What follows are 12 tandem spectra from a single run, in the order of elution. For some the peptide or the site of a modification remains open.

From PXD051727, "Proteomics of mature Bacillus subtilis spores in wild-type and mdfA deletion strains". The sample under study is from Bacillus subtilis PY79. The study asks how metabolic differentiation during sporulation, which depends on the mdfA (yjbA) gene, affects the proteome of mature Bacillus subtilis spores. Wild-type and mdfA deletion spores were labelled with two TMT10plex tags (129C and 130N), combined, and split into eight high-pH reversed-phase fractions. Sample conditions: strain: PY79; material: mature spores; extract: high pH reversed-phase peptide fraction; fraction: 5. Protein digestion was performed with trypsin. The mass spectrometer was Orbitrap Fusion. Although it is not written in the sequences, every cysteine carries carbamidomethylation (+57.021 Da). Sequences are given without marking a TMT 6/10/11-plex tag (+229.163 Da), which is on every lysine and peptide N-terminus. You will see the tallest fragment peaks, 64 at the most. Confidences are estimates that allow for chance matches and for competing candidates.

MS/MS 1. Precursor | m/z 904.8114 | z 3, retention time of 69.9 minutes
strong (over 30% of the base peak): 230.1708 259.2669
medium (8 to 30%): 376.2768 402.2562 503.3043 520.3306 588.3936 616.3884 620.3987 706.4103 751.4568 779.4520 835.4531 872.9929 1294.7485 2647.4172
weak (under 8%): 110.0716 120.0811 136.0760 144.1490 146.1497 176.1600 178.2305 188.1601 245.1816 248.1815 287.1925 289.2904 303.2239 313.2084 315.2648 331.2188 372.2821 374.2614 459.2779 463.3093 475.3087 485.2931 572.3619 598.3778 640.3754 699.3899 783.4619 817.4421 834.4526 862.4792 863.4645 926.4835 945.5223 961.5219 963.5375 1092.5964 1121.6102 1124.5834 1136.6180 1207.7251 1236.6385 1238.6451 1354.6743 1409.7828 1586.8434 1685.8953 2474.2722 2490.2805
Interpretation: unidentified

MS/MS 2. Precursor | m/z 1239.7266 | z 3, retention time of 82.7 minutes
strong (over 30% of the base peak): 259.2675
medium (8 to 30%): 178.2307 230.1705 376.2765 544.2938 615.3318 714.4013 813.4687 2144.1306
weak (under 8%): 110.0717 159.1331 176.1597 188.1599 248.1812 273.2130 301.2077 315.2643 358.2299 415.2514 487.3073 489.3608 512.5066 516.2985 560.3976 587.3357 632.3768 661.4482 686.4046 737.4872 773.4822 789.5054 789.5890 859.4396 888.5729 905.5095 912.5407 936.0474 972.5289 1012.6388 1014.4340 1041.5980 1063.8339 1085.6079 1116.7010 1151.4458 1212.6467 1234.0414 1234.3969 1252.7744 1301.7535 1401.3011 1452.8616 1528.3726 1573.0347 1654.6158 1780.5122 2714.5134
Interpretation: AGGEAVVVQGDVTKEEDVKN[+0.9840]IVQTAIK as its M+2 isotope (uncertain); alternatively AGGEAVVVQGDVTKEEDVKNIVQTAIK as its M+3 isotope (outside chance)
The 1 Da shift has two readings: isotope or deamidation.
Organism: Bacillus subtilis
Explained peaks for the leading candidate: 230.1705 is tag ion, 273.2130 is a1+, 301.2077 is b1+, 358.2299 is b2+, 376.2765 is y1+, 415.2514 is b3+, 489.3608 is y2+, 516.2985 is a4+, 544.2938 is b4+, 560.3976 is y3+, 587.3357 is a5+, 615.3318 is b5+, 661.4482 is y4+, 686.4046 is a6+, 714.4013 is b6+, 789.5054 is y5+, 813.4687 is b7+, 888.5729 is y6+, 912.5407 is b8+, 1212.6467 is b11+

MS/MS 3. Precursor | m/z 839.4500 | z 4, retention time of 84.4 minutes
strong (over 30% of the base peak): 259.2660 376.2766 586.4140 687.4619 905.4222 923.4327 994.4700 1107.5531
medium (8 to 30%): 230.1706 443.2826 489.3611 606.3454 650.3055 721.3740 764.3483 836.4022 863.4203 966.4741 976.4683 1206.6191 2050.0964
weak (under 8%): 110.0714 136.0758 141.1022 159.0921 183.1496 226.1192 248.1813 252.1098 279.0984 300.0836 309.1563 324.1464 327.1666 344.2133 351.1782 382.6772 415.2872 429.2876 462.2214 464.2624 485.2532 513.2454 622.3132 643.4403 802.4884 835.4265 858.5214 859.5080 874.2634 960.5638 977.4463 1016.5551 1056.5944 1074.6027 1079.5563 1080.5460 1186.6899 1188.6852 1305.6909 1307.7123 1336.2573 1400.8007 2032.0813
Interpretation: NVYDDSAIVVPAGTWHNVINTGN[+0.9840]TPLK (secure)
Mods: deamidation on N23
Precursor error: +1.4 ppm
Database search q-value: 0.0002
Organism: Bacillus subtilis
Explained peaks: 110.0714 is Imm-H, 136.0758 is Imm-Y, 159.0921 is Imm-W, 226.1192 is internal PAG, 230.1706 is tag ion, 252.1098 is internal HN, 279.0984 is internal YD, 324.1464 is internal WH, 327.1666 is internal PAGT, 344.2133 is b1+, 351.1782 is internal HNV, 376.2766 is y1+, 415.2872 is a2+, 443.2826 is b2+, 464.2624 is internal HNVI, 489.3611 is y2+, 513.2454 is internal PAGTW, 586.4140 is y3+, 606.3454 is b3+, 650.3055 is internal PAGTWH, 687.4619 is y4+, 721.3740 is b4+, 802.4884 is y5+, 836.4022 is b5+, 859.5080 is y6+, 905.4222 is b6-H2O+, 923.4327 is b6+, 960.5638 is y7+, 966.4741 is a7+, 976.4683 is b7-H2O+, 977.4463 is b7-NH3+, 994.4700 is b7+, 1016.5551 is y17-H2O++, 1056.5944 is y8-H2O+, 1074.6027 is y8+, 1079.5563 is a8+, 1107.5531 is b8+, 1206.6191 is b9+, 1305.6909 is b10+, 1400.8007 is y11+, 2032.0813 is y17-H2O+, 2050.0964 is y17+

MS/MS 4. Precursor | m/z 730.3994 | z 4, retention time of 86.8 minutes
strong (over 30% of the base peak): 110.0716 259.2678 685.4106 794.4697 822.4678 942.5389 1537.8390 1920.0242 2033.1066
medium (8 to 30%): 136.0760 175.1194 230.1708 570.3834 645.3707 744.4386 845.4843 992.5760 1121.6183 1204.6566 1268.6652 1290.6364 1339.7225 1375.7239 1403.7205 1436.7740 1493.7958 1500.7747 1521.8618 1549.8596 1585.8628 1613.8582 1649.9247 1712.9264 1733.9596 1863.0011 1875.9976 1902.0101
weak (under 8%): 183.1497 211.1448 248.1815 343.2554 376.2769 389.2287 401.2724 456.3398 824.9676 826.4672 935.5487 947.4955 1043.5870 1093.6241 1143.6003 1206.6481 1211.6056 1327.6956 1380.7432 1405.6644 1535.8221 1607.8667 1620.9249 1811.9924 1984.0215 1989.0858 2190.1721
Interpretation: LLNDHLGEM[+15.9949]LPIVYTPTVGTAIQR with a sodium ion in place of a proton (+21.982 Da) (unlocalised) (probable)
Organism: Bacillus subtilis
Explained peaks: 110.0716 is Imm-H, 136.0760 is Imm-Y, 175.1194 is y1+, 183.1497 is internal LP-CO, 211.1448 is internal LP, 230.1708 is tag ion, 343.2554 is b1+, 456.3398 is b2+, 570.3834 is b3+, 645.3707 is y6+, 685.4106 is b4+, 744.4386 is y7+, 794.4697 is a5+, 822.4678 is b5+, 845.4843 is y8+, 935.5487 is b6+, 942.5389 is y9+, 992.5760 is b7+, 1043.5870 is y10+, 1143.6003 is b8+, 1206.6481 is y11+, 1290.6364 is b9+, 1339.7225 is b10-CH4SO+, 1375.7239 is a10+, 1403.7205 is b10+, 1436.7740 is b11-CH4SO+, 1500.7747 is b11+, 1549.8596 is b12-CH4SO+, 1585.8628 is a12+, 1613.8582 is b12+, 1712.9264 is b13+, 1811.9924 is b14-CH4SO+, 1863.0011 is y17-CH4SO+, 1875.9976 is b14+, 1920.0242 is y18-CH4SO+, 1984.0215 is y18+, 2033.1066 is y19-CH4SO+

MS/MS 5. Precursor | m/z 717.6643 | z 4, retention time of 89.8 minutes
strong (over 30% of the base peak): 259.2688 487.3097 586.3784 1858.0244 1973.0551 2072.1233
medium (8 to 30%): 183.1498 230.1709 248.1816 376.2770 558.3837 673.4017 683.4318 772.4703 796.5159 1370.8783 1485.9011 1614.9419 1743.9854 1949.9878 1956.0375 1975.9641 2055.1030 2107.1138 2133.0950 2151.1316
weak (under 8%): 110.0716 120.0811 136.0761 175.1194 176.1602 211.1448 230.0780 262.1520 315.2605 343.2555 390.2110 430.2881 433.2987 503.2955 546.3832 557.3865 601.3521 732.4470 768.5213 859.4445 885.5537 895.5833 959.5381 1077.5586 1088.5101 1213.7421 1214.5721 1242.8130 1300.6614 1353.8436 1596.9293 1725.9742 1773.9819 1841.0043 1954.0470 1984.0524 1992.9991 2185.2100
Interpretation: ISGVPIVN[+0.9840]NEEDQKLVGIITNR (uncertain); alternatively ISGVPIVNN[+0.9840]EEDQKLVGIITNR (outside chance); alternatively ISGVPIVNNEEDQKLVGIITNR as its M+1 isotope (outside chance)
The 1 Da shift has two readings: isotope or deamidation.
Organism: Bacillus subtilis
Explained peaks for the leading candidate: 175.1194 is y1+, 183.1498 is internal PI-CO, 211.1448 is internal PI, 230.0780 is internal N[+0.9840]N, 230.1709 is tag ion, 315.2605 is a1+, 343.2555 is b1+, 390.2110 is y3+, 430.2881 is b2+, 487.3097 is b3+, 503.2955 is y4+, 558.3837 is a4+, 586.3784 is b4+, 601.3521 is internal DQK, 673.4017 is y6+, 683.4318 is b5+, 768.5213 is a6+, 772.4703 is y7+, 796.5159 is b6+, 885.5537 is y8+, 895.5833 is b7+, 1242.8130 is y9+, 1353.8436 is y10-NH3+, 1370.8783 is y10+, 1485.9011 is y11+, 1596.9293 is y12-H2O+, 1614.9419 is y12+, 1725.9742 is y13-H2O+, 1743.9854 is y13+, 1841.0043 is y14-NH3+, 1858.0244 is y14+, 1956.0375 is y15-NH3+, 1973.0551 is y15+, 2055.1030 is y16-NH3+, 2072.1233 is y16+, 2185.2100 is y17+

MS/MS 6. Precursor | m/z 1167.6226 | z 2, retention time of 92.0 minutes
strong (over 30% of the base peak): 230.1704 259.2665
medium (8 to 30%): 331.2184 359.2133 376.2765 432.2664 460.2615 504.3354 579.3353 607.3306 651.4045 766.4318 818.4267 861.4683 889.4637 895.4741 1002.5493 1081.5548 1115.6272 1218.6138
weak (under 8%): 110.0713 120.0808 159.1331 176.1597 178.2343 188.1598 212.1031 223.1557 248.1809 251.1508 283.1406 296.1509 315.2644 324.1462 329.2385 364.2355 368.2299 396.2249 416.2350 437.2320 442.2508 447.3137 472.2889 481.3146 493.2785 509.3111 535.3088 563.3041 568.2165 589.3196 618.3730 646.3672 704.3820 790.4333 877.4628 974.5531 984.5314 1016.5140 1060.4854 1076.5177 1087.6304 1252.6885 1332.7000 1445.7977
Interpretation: ETFPNALLHWEDFGAK as its M+1 isotope (secure)
Mods: only the fixed ones
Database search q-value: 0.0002
Organism: Bacillus subtilis
Explained peaks: 110.0713 is Imm-H, 120.0808 is Imm-F, 212.1031 is internal PN, 223.1557 is internal LH-CO, 230.1704 is tag ion, 251.1508 is internal LH, 283.1406 is internal PNA, 296.1509 is internal HW-CO, 324.1462 is internal HW, 331.2184 is a1+, 359.2133 is b1+, 364.2355 is internal LLH, 376.2765 is y1+, 396.2249 is internal PNAL, 432.2664 is a2+, 437.2320 is internal LHW, 442.2508 is b2-H2O+, 447.3137 is y2+, 460.2615 is b2+, 504.3354 is y3+, 509.3111 is internal PNALL, 568.2165 is internal HWED, 579.3353 is a3+, 589.3196 is b3-H2O+, 607.3306 is b3+, 646.3672 is internal PNALLH, 651.4045 is y4+, 704.3820 is b4+, 766.4318 is y5+, 790.4333 is a5+, 818.4267 is b5+, 861.4683 is a6+, 877.4628 is y6-H2O+, 889.4637 is b6+, 895.4741 is y6+, 974.5531 is a7+, 984.5314 is b7-H2O+, 1002.5493 is b7+, 1081.5548 is y7+, 1087.6304 is a8+, 1115.6272 is b8+, 1218.6138 is y8+, 1252.6885 is b9+

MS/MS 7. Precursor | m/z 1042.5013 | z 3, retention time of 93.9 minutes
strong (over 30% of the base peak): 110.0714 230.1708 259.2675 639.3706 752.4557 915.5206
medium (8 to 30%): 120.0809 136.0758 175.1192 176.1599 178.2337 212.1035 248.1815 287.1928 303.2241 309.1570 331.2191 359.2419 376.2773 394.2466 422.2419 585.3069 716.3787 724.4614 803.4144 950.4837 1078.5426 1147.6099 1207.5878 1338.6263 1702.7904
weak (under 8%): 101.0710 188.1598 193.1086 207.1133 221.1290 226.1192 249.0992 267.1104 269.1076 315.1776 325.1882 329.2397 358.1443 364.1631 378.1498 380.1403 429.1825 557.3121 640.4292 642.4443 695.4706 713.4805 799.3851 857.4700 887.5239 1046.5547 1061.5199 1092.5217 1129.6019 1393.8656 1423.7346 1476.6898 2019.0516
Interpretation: TPPNLYMTFQPEHMEQFSPMEALR as its M+2 isotope (favoured); alternatively TPPNLYMTFQ[+0.9840]PEHMEQFSPMEALR as its M+1 isotope (outside chance)
The 1 Da shift has two readings: isotope or deamidation.
Organism: Bacillus subtilis
Explained peaks for the leading candidate: 101.0710 is Imm-Q, 110.0714 is Imm-H, 120.0809 is Imm-F, 136.0758 is Imm-Y, 175.1192 is y1+, 212.1035 is internal PN, 226.1192 is internal QP, 230.1708 is tag ion, 249.0992 is internal EH-H2O, 267.1104 is internal EH, 269.1076 is internal HM, 303.2241 is a1+, 309.1570 is internal PPN, 325.1882 is internal PNL, 331.2191 is b1+, 358.1443 is internal PME, 359.2419 is y3+, 364.1631 is internal PEH, 422.2419 is internal PPNL, 429.1825 is internal PMEA, 585.3069 is internal PPNLY, 639.3706 is b4+, 716.3787 is y6+, 724.4614 is a5+, 752.4557 is b5+, 803.4144 is y7+, 887.5239 is a6+, 915.5206 is b6+, 950.4837 is y8+, 1046.5547 is b7+, 1061.5199 is y9-NH3+, 1078.5426 is y9+, 1129.6019 is b8-H2O+, 1147.6099 is b8+, 1207.5878 is y10+, 1338.6263 is y11+

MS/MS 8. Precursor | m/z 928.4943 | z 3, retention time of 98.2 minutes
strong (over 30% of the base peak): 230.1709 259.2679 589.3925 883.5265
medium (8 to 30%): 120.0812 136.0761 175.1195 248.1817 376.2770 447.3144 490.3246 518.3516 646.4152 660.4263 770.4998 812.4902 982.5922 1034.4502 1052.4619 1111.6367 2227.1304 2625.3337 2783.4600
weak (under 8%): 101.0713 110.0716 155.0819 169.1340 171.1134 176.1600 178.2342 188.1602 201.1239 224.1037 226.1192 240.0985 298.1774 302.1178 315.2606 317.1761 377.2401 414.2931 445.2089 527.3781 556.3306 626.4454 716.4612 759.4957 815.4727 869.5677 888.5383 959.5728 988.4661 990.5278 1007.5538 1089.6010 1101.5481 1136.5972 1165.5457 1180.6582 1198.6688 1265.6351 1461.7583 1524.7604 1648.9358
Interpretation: FIVGP[+15.9949]CAVESYEQVAEVAAAAK (favoured)
Explained peaks: 101.0713 is Imm-Q, 120.0812 is Imm-F, 136.0761 is Imm-Y, 230.1709 is tag ion, 376.2770 is y1+, 377.2401 is b1+, 447.3144 is y2+, 490.3246 is b2+, 518.3516 is y3+, 589.3925 is b3+, 646.4152 is b4+, 660.4263 is y5+, 759.4957 is y6+, 888.5383 is y7+, 959.5728 is y8+, 990.5278 is b7+, 1089.6010 is b8+

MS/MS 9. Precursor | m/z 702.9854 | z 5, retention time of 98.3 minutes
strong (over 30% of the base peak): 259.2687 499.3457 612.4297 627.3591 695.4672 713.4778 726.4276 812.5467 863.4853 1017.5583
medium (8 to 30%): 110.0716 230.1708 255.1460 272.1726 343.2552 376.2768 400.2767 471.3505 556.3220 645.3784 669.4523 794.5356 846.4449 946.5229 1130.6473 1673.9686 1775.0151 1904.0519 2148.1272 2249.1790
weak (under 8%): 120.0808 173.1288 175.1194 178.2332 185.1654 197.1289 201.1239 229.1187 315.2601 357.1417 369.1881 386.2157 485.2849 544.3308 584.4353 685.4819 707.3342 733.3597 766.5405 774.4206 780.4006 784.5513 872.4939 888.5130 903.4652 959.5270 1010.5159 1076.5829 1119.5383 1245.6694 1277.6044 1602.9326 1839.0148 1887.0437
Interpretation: IGVLTVLN[+0.9840]GTTDEETAKDIAM[+15.9949]HVAAVNPR (favoured); alternatively IGVLTVLNGTTDEETAKDIAM[+15.9949]HVAAVNPR as its M+1 isotope (outside chance)
The 1 Da shift has two readings: isotope or deamidation.
Organism: Bacillus subtilis
Explained peaks for the leading candidate: 110.0716 is Imm-H, 173.1288 is internal TV-CO, 175.1194 is y1+, 201.1239 is internal TV, 229.1187 is internal LN[+0.9840], 230.1708 is tag ion, 255.1460 is y2-NH3+, 272.1726 is y2+, 315.2601 is a1+, 343.2552 is b1+, 369.1881 is y3-NH3+, 386.2157 is y3+, 400.2767 is b2+, 471.3505 is a3+, 485.2849 is y4+, 499.3457 is b3+, 544.3308 is internal AKD, 556.3220 is y5+, 584.4353 is a4+, 612.4297 is b4+, 627.3591 is y6+, 645.3784 is internal TAKD, 685.4819 is a5+, 695.4672 is b5-H2O+, 713.4778 is b5+, 726.4276 is y7+, 784.5513 is a6+, 794.5356 is b6-H2O+, 812.5467 is b6+, 863.4853 is y8+, 946.5229 is y9-CH4SO+, 1010.5159 is y9+, 1017.5583 is y10-CH4SO+, 1130.6473 is y11-CH4SO+, 1245.6694 is y12-CH4SO+, 1602.9326 is y13-CH4SO+, 1673.9686 is y14-CH4SO+, 1775.0151 is y15-CH4SO+, 1839.0148 is y15+, 1904.0519 is y16-CH4SO+, 2148.1272 is y18-CH4SO+, 2249.1790 is y19-CH4SO+

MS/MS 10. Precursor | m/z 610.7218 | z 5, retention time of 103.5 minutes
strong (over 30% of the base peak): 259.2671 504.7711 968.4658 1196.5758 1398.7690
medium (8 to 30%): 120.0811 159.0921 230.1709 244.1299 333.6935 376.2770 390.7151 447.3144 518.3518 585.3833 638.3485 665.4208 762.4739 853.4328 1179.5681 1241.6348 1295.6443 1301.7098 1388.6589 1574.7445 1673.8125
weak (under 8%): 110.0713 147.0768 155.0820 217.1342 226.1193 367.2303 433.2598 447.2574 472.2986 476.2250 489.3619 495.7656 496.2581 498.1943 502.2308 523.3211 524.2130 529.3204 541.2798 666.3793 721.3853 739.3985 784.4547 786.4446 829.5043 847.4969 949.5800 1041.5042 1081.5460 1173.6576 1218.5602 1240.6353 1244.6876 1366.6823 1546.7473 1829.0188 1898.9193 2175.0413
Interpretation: HGVDTNDIDVAWVPGAFEIPFAAK + a sodium ion in place of a proton (+21.982 Da) (site open) (probable)
Organism: Bacillus subtilis
Explained peaks: 110.0713 is Imm-H, 120.0811 is Imm-F, 155.0820 is internal PG, 159.0921 is Imm-W, 226.1193 is internal PGA, 230.1709 is tag ion, 367.2303 is b1+, 376.2770 is y1+, 447.3144 is y2+, 476.2250 is b7-NH3++, 518.3518 is y3+, 523.3211 is b3+, 524.2130 is internal PGAFE[+21.9819], 541.2798 is b8++, 638.3485 is b4+, 665.4208 is y4+, 721.3853 is b5-H2O+, 739.3985 is b5+, 762.4739 is y5+, 853.4328 is b6+, 968.4658 is b7+, 1081.5460 is b8+, 1173.6576 is y8+, 1196.5758 is b9+, 1244.6876 is y9+, 1295.6443 is b10+, 1301.7098 is y10+, 1366.6823 is b11+, 1398.7690 is y11+, 2175.0413 is b18+

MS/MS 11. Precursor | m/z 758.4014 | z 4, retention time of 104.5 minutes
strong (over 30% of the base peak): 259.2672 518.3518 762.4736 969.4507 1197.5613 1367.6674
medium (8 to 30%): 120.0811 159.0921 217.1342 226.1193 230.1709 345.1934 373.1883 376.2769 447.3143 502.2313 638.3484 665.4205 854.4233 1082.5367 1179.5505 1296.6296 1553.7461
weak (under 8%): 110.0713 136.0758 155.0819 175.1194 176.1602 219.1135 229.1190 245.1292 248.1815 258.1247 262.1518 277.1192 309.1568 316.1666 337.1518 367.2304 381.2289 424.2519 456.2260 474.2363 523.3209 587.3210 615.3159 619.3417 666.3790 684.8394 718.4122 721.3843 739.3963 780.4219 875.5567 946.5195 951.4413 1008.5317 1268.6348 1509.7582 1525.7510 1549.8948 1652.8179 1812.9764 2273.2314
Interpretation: HGVDTN[+0.9840]DIDVAWVPGAFEIPFAAK as its M+2 isotope (probable)
Mods: deamidation on N6
Organism: Bacillus subtilis
Explained peaks: 110.0713 is Imm-H, 120.0811 is Imm-F, 155.0819 is internal PG, 159.0921 is Imm-W, 217.1342 is internal PF-CO, 219.1135 is internal AF, 226.1193 is internal PGA, 229.1190 is internal DI, 230.1709 is tag ion, 245.1292 is internal PF, 258.1247 is internal AW, 277.1192 is internal FE, 316.1666 is internal PFA, 367.2304 is b1+, 373.1883 is internal PGAF, 376.2769 is y1+, 424.2519 is b2+, 447.3143 is y2+, 502.2313 is internal PGAFE, 518.3518 is y3+, 523.3209 is b3+, 615.3159 is internal PGAFEI, 638.3484 is b4+, 665.4205 is y4+, 721.3843 is b5-H2O+, 739.3963 is b5+, 762.4736 is y5+, 854.4233 is b6+, 875.5567 is y6+, 951.4413 is b7-H2O+, 969.4507 is b7+, 1082.5367 is b8+, 1179.5505 is b9-H2O+, 1197.5613 is b9+, 1268.6348 is a10+, 1296.6296 is b10+, 1367.6674 is b11+, 1525.7510 is a12+, 1553.7461 is b12+, 1652.8179 is b13+

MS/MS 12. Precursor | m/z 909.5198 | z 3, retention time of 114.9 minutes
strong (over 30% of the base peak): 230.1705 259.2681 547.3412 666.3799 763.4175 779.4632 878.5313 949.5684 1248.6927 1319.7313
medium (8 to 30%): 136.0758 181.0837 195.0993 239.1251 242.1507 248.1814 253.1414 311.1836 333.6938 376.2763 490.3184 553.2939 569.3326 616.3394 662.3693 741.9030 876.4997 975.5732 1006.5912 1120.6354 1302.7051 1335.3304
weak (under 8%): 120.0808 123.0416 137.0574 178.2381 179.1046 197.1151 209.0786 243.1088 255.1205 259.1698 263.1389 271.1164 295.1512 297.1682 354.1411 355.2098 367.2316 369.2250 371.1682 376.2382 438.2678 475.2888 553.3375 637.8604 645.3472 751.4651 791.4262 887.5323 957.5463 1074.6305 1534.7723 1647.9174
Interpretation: HADIIVAGNQAYVAVVLTN[+0.9840]GNK (probable)
Mods: deamidation on N19
Precursor error: +7.6 ppm
Organism: Bacillus subtilis
Explained peaks: 136.0758 is Imm-Y, 230.1705 is tag ion, 243.1088 is internal NQ, 263.1389 is internal YV, 333.6938 is b4++, 367.2316 is b1+, 371.1682 is internal AGNQ, 376.2763 is y1+, 438.2678 is b2+, 475.2888 is b7++, 490.3184 is y2+, 547.3412 is y3+, 553.2939 is b3+, 616.3394 is b10-NH3++, 645.3472 is y4-NH3+, 662.3693 is y4+, 666.3799 is b4+, 741.9030 is b12++, 751.4651 is a5+, 763.4175 is y5+, 779.4632 is b5+, 876.4997 is y6+, 878.5313 is b6+, 949.5684 is b7+, 975.5732 is y7+, 1006.5912 is b8+, 1074.6305 is y8+, 1120.6354 is b9+, 1248.6927 is b10+, 1302.7051 is b11-NH3+, 1319.7313 is b11+